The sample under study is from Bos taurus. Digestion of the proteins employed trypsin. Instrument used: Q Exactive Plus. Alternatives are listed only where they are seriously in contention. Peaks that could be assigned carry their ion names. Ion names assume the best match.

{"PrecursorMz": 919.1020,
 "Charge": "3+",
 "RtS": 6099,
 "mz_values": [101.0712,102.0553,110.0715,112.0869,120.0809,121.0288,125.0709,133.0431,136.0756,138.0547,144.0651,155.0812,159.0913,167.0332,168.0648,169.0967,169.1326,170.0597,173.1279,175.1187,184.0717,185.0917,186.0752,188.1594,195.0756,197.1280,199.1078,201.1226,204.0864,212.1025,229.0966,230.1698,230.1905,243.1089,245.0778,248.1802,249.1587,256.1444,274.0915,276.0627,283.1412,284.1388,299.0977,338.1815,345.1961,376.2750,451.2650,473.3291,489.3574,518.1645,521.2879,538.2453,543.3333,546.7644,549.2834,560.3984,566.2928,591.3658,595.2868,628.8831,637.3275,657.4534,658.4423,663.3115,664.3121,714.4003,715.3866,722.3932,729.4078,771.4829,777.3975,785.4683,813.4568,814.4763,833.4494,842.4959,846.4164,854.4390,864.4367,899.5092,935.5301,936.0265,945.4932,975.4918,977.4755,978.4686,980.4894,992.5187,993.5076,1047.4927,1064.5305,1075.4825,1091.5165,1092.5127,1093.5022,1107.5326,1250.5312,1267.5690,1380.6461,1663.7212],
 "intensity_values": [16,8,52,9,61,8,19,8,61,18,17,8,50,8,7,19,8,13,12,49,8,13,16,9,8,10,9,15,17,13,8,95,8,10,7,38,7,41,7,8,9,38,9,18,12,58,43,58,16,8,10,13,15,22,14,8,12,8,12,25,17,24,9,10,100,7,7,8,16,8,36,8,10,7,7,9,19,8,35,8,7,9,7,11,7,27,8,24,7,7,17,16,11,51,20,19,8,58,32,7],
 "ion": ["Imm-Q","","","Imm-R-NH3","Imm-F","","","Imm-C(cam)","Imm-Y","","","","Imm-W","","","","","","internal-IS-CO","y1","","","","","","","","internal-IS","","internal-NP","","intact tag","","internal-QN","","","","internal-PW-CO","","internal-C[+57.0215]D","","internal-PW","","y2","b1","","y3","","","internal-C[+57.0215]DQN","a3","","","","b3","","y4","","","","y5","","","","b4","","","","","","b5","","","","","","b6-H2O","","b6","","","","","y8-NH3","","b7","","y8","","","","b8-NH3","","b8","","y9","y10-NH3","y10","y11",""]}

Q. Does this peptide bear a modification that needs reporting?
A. Yes. To be listed: a TMT 6/10/11-plex tag on the N-terminus and carbamidomethylation on C12.

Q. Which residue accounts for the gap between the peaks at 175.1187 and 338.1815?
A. Gap of 163.0628 observed, consistent with residue mass 163.0633 for tyrosine (Y).

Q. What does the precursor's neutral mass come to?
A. Result 2754.284 Da; calc: (m/z − 1.00728) × 3.

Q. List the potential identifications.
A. [+229.1629]-DGFDISNNPWIC[+57.0215]DQNLADLYR
Match confidence: 99%
Could also be: none

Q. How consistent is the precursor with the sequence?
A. The m/z should be 919.1043 in theory, so the error is -2.5 ppm.

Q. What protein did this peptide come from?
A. Leucine rich alpha-2-glycoprotein 1 (LRG1, A0AAA9TBW3), residues 304 to 324.